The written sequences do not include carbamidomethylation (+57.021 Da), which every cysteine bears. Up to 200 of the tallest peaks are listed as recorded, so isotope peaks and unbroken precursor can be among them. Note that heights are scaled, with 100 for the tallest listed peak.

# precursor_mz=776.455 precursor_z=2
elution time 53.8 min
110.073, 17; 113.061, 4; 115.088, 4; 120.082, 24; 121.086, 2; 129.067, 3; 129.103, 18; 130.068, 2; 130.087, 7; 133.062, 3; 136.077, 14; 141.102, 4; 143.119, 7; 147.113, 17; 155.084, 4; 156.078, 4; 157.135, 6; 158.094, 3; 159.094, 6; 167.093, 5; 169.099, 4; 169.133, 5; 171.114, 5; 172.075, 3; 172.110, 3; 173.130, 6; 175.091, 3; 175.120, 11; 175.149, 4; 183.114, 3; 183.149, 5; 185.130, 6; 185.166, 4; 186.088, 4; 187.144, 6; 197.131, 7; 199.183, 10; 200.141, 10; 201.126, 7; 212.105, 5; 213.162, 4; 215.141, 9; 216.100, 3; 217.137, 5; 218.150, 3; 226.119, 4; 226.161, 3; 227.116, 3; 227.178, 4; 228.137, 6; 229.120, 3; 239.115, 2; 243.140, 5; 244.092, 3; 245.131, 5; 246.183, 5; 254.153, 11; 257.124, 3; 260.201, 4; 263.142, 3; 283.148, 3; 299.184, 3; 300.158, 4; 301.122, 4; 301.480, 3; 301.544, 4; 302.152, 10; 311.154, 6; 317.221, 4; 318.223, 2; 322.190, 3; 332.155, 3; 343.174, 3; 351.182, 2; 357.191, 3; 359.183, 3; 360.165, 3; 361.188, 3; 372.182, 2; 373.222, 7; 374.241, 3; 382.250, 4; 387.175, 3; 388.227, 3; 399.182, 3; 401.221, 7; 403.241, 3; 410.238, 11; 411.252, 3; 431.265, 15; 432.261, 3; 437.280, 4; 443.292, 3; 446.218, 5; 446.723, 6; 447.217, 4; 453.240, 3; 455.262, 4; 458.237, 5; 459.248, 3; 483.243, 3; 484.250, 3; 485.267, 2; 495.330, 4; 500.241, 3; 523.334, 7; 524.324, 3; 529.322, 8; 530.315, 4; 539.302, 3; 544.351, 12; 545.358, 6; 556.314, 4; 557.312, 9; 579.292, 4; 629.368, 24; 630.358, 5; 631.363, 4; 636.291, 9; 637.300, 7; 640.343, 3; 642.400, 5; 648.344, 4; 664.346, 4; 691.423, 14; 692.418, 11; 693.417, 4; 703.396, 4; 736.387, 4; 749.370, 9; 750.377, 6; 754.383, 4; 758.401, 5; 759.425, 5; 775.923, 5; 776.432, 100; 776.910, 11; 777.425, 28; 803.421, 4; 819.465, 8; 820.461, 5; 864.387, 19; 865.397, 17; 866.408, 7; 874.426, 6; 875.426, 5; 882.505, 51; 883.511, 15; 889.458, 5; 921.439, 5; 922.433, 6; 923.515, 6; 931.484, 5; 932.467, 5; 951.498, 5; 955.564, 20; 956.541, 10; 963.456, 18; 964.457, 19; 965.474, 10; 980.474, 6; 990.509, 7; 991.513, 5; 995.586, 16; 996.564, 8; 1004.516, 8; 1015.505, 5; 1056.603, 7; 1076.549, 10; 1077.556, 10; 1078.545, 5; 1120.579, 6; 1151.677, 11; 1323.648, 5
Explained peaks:
120.082 → immonium F
121.086 → immonium F 13C
129.103 → y1-H2O
130.087 → y1-NH3
147.113 → y1
186.088 → GAG internal
217.137 → a2
227.116 → b2-H2O
228.137 → AGV internal
245.131 → b2
246.183 → y2
254.153 → PGV internal
302.152 → b3
374.241 → y4
401.221 → b4
431.265 → y5
458.237 → b5
539.302 → b6-H2O
557.312 → b6
629.368 → y7
882.505 → y10
883.511 → y10 13C
995.586 → y11
1151.677 → y13
Suggested sequence: FPGVGVLPGVPTGAGVK (confident)
Modifications: none
Formula: C73H118N18O19
Theoretical neutral mass: 1550.8821 Da
Matched intensity: 22%
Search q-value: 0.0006
Residues the ladder does not order: F1-P2, P8-V10, P11-T12, A14-G15

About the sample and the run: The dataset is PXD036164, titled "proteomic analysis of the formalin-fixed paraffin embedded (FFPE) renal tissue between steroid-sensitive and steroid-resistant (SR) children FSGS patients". This sample is of Homo sapiens origin. Sample conditions: material: kidney biopsy, formalin-fixed paraffin-embedded; clinical group: focal segmental glomerulosclerosis (children). Digestion of the proteins employed trypsin. Which instrument and fragmentation? Q Exactive HF and HCD.